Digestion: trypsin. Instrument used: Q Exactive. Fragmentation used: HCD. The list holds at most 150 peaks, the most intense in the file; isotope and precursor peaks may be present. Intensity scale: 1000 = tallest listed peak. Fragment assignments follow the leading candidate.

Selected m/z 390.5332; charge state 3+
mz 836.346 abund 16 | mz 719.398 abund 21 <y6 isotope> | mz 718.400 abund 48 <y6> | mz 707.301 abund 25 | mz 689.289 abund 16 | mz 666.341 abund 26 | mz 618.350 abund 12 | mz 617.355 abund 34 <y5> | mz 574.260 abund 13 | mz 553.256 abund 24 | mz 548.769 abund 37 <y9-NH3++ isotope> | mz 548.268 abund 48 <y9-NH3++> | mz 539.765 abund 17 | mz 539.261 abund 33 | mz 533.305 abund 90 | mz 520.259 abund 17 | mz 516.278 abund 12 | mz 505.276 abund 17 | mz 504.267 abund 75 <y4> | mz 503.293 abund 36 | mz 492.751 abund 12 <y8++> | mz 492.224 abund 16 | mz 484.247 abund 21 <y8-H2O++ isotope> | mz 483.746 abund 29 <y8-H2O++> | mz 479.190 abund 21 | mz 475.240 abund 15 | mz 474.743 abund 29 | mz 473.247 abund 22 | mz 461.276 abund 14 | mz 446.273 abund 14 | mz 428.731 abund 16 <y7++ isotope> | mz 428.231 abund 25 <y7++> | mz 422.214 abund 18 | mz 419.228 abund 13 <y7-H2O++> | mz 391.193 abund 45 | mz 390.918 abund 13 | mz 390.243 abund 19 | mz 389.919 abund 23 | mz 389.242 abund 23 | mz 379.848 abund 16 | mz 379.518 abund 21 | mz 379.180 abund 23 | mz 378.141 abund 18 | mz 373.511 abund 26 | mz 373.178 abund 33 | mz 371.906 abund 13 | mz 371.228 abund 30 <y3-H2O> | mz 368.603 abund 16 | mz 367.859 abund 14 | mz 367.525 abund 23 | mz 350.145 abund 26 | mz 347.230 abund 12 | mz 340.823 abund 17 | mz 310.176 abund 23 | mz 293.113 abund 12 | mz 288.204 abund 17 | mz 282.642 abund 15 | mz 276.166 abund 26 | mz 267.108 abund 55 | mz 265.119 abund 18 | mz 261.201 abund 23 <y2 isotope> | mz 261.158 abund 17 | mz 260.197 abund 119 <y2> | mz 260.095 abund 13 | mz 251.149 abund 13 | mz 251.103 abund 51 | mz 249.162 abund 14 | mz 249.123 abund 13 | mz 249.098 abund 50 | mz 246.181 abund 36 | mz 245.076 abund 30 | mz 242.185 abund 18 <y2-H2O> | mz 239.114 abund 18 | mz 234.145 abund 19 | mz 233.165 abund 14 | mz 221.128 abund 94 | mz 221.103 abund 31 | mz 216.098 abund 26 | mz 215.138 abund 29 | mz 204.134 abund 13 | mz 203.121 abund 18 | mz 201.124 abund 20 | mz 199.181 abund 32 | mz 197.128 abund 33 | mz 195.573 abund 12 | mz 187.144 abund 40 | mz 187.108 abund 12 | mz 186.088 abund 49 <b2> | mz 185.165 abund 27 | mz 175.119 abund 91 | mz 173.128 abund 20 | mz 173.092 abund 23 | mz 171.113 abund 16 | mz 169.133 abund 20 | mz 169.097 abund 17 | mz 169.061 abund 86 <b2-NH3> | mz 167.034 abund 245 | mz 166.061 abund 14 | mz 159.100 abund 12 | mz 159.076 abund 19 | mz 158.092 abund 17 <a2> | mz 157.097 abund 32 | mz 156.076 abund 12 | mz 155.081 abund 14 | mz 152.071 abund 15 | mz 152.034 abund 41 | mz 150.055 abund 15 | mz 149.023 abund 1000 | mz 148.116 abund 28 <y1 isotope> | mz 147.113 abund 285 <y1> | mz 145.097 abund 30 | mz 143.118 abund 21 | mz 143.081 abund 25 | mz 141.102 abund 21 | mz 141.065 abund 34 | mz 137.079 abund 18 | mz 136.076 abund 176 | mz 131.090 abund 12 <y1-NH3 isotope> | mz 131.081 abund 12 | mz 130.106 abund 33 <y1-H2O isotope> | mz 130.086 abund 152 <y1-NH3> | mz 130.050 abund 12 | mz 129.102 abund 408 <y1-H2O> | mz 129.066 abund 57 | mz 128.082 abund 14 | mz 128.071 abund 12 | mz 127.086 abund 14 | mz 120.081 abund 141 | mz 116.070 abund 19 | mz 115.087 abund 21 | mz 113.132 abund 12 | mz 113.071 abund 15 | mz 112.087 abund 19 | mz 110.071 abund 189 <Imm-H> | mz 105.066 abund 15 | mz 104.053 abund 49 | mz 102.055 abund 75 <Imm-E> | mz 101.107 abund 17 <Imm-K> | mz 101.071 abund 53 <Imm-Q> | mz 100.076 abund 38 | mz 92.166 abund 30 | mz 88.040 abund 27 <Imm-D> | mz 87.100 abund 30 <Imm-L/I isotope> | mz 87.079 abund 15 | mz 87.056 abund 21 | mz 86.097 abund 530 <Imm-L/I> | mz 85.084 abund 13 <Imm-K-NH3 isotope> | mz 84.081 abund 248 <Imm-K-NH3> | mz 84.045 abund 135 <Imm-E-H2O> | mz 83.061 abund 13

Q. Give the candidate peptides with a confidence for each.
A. GQEHTIDELK
Probability correct: 99%
Not ruled out: none close